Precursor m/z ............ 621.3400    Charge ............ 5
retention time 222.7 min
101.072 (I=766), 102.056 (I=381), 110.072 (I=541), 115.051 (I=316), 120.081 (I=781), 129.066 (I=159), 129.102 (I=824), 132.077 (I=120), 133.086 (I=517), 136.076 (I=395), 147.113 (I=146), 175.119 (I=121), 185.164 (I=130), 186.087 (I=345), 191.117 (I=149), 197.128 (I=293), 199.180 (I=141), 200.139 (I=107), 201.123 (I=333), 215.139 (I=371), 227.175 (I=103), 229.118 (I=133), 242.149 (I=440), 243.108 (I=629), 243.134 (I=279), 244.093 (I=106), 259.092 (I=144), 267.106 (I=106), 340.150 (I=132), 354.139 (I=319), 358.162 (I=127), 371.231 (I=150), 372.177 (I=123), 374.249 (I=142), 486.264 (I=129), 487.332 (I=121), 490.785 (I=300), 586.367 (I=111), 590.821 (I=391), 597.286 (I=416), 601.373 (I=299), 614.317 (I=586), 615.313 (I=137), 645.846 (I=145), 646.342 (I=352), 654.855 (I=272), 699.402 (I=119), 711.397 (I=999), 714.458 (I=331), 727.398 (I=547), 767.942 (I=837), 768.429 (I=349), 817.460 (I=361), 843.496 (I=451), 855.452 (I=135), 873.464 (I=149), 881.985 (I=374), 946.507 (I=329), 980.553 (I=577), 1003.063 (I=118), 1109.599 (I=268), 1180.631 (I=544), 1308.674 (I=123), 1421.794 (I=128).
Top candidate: KLEDQLQGGQLEEVILQAEHELNLARK at M+1
Confidence: 0.90
Mods: none; Chemical formula: C134H225N39O45; Calculated monoisotopic mass: 3100.6517 Da; Bonds covered: 21 of 26; From protein: NADH dehydrogenase [ubiquinone] 1 alpha subcomplex subunit 5 (NDUFA5, Q16718); Position in protein: 67-93; Species: Homo sapiens; Measured neutral mass: 3101.664 Da (M+1 peak); Residues the ladder does not order: K1-E3, G8-Q10, A25-R26
Explained peaks:
y12++ 711.40
y13++ 767.94
y1-H2O 129.10
Imm-Q 101.07
internal-QGG 243.11
b5 614.32
y8 980.55
b6 727.40
y10 1180.63
Imm-H 110.07
y7 843.50
internal-QL 242.15
b5-NH3 597.29
y10++ 590.82
Imm-E 102.06
y15++ 881.99
internal-LE-CO 215.14
y14++ 817.46
y11-NH3++ 646.34
internal-QG 186.09
internal-EV-CO 201.12
y6 714.46
y16++ 946.51
internal-GG 115.05
y8++ 490.79
y5 601.37
internal-LE 243.13
y11++ 654.86
y9 1109.60
b3 371.23
y15-NH3++ 873.46
y1 147.11
y11-H2O++ 645.85
internal-EE 259.09
y3 374.25
internal-IL-CO 199.18
b7 855.45
internal-EV 229.12
b4 486.26
y12 1421.79
y11 1308.67
internal-LEE 372.18
y4 487.33
a6 699.40
y17++ 1003.06
internal-DQ 244.09
internal-EH 267.11
internal-IL 227.18

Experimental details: Sample origin: Homo sapiens. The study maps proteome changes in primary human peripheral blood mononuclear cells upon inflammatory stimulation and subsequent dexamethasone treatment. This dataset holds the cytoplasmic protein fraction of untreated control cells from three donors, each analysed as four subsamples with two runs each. Proteins were cut into peptides with trypsin. The peptide ions were fragmented by HCD.